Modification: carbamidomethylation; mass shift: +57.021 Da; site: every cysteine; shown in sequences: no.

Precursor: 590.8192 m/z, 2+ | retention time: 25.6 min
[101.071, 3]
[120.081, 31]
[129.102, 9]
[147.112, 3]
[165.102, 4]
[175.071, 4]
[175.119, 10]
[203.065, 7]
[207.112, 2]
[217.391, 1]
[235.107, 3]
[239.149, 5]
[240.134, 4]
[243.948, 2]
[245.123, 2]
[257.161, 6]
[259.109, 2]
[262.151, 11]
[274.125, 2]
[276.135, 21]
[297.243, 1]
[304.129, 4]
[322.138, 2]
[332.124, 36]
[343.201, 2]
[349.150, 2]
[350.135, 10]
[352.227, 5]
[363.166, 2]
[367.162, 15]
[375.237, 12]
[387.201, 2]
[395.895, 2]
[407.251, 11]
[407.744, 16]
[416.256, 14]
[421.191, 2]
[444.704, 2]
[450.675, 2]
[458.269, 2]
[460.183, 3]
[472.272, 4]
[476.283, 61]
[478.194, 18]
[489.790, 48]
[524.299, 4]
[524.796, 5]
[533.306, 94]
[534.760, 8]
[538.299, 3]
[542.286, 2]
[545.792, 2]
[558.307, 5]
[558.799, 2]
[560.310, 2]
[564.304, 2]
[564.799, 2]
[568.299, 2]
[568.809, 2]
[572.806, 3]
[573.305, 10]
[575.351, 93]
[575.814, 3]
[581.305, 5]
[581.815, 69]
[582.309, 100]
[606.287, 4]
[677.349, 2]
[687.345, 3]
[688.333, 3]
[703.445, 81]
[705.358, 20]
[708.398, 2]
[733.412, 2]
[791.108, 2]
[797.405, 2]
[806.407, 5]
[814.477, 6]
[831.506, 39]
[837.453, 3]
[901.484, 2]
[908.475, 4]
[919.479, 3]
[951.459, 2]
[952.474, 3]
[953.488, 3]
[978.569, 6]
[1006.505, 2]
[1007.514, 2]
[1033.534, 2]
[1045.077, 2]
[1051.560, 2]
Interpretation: DSFQKVTLSR
How sure: 99%
Chemical formula: C51H85N15O17
Error: -0.8 ppm
Backbone bonds with an ion: 9 of 9
Order not fixed by the main ion series: none
Labelled peaks: {"y1": 175.119, "y2": 262.151, "y3": 375.237, "y4": 476.283, "y5": 575.351, "y6": 703.445, "y6++": 352.227, "y7": 831.506, "y7++": 416.256, "y8": 978.569, "y8++": 489.790, "y9++": 533.306, "b2": 203.065, "b3": 350.135, "b4": 478.194, "b5": 606.287, "b6": 705.358, "b7": 806.407, "y2-NH3": 245.123, "y4-H2O": 458.269, "y7-NH3": 814.477, "y7-H2O++": 407.251, "y7-NH3++": 407.744, "y9-H2O++": 524.299, "y9-NH3++": 524.796, "b3-H2O": 332.124, "b4-H2O": 460.183, "b6-H2O": 687.345, "b6-NH3": 688.333, "b8-H2O": 901.484, "a2": 175.071, "a3": 322.138, "p-H2O++": 581.815, "p-NH3++": 582.309, "int. SF-CO": 207.112, "int. SF": 235.107, "int. QK": 257.161, "int. FQ": 276.135, "int. SFQ": 363.166, "imm. Q": 101.071, "imm. F": 120.081}

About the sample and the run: Sample conditions: run type: standard. The fragmentation method was HCD. These are synthetic peptides, not a digest.